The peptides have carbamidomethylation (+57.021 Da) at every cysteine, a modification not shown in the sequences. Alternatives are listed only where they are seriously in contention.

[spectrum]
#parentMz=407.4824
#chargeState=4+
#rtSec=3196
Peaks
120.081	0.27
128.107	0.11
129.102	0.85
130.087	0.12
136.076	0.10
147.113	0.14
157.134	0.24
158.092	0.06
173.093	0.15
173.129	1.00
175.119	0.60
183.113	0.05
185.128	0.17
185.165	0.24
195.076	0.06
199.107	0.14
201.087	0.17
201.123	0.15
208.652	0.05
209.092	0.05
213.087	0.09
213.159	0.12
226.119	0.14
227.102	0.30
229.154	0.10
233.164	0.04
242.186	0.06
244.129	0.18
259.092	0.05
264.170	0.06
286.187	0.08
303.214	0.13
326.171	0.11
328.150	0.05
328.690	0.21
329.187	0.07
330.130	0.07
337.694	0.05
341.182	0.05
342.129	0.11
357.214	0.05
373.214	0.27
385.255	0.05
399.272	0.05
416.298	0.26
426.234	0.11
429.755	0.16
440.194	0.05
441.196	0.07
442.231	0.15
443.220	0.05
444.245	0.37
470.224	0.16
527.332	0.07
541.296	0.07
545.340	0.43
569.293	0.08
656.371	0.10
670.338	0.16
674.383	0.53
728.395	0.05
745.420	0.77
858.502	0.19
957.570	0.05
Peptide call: SIKDPEVLAEELKR
Probability: 99%
Lower-ranked matches: -
Elemental formula: C71H123N19O24 | Theoretical neutral mass: 1625.8988 Da | Share of listed intensity explained: 78% | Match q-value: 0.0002 | Protein match: Phospholipid/glycerol acyltransferase domain-containing protein (TDE_2222, Q73KJ6) | Location: 144-157 | Organism: Treponema denticola | Residues the ladder does not order: S1-I2, K3-D4
Annotation: 175.12 -> y1, 303.21 -> y2, 416.30 -> y3, 208.65 -> y3(2+), 545.34 -> y4, 674.38 -> y5, 337.69 -> y5(2+), 745.42 -> y6, 373.21 -> y6(2+), 858.50 -> y7, 429.76 -> y7(2+), 957.57 -> y8, 201.12 -> b2, 444.25 -> b4, 541.30 -> b5, 670.34 -> b6, 158.09 -> y1-NH3, 286.19 -> y2-NH3, 399.27 -> y3-NH3, 527.33 -> y4-H2O, 264.17 -> y4-H2O(2+), 656.37 -> y5-H2O, 328.69 -> y5-H2O(2+), 728.40 -> y6-NH3, 183.11 -> b2-H2O, 426.23 -> b4-H2O, 173.13 -> a2, 157.13 -> int. LA-CO, 173.09 -> int. AE-CO, 185.13 -> int. LA, 185.17 -> int. VL-CO, 199.11 -> int. PE-CO, 201.09 -> int. AE, 209.09 -> int. PE-H2O, 213.09 -> int. DP, 213.16 -> int. VL, 227.10 -> int. PE, 242.19 -> int. IK, 244.13 -> int. KD, 259.09 -> int. EE, 326.17 -> int. PEV, 330.13 -> int. AEE, 341.18 -> int. KDP, 342.13 -> int. DPE, 357.21 -> int. IKD, 441.20 -> int. DPEV, 470.22 -> int. KDPE

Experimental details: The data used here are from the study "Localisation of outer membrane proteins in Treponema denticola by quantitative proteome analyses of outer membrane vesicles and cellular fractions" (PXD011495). Source organism: Treponema denticola ATCC 35405. Conditions of this sample: strain: ATCC 35405. For digestion, trypsin was used. Run on Q Exactive.